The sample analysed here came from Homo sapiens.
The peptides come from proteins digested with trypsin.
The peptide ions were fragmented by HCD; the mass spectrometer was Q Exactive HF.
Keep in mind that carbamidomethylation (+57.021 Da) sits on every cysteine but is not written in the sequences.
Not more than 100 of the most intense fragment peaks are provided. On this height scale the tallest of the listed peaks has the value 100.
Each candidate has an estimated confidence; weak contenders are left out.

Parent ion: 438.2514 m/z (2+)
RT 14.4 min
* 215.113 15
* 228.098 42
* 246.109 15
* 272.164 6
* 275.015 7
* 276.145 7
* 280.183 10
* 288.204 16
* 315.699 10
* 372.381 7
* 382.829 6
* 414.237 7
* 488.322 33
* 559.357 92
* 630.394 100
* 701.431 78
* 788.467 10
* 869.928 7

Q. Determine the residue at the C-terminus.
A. Arginine (R).

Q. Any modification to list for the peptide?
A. Yes. On the peptide: lactylation on K6.

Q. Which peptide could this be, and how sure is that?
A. SSAAAK[Lactyl]LR (prob. 90%)

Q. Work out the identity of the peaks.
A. b3-H2O = 228.098, b3 = 246.109, internal AK[Lactyl] = 272.164, y4^2 = 280.183, y2 = 288.204, y5^2 = 315.699, internal AAAK[Lactyl] = 414.237, y3 = 488.322, y4 = 559.357, y5 = 630.394, y6 = 701.431, y7 = 788.467

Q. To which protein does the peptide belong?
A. Centromere protein V (CENPV, Q7Z7K6), residues 6 to 13.